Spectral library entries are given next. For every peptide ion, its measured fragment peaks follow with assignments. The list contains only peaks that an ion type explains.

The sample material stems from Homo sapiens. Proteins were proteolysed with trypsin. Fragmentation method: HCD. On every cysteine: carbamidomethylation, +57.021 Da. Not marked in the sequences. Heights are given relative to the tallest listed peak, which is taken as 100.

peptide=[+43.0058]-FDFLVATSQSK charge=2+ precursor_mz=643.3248
[147.113,18.7] y1
[163.086,29.2] a1
[191.081,28.6] b1
[213.159,15.6] int(LV)
[234.144,18.2] y2
[263.102,19.7] int(DF)
[306.108,67.2] b2
[345.176,7.6] y3-17
[425.180,30.4] a3
[449.234,23.2] y4
[453.175,70.7] b3
[550.281,32.1] y5
[566.260,25.8] b4
[621.320,86.2] y6
[720.388,100.0] y7
[833.469,53.8] y8
[1095.557,20.6] y10
Reliability: firm

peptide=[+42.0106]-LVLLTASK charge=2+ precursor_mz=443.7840
[128.107,24.7] a1
[129.103,10.9] y1-18
[130.086,2.5] y1-17
[147.114,4.5] y1
[156.103,12.2] b1
[185.166,31.0] int(VL-28)
[213.160,14.0] int(VL)
[215.139,2.6] int(LT)
[216.135,5.2] y2-18
[227.176,4.9] a2
[234.146,36.4] y2
[255.171,52.7] b2
[305.182,28.0] y3
[368.254,13.2] b3
[388.222,4.0] y4-18
[406.231,59.1] y4
[501.305,21.0] y5-18
[519.315,100.0] y5
[614.387,3.9] y6-18
[632.400,78.1] y6
[731.468,24.0] y7
Reliability: firm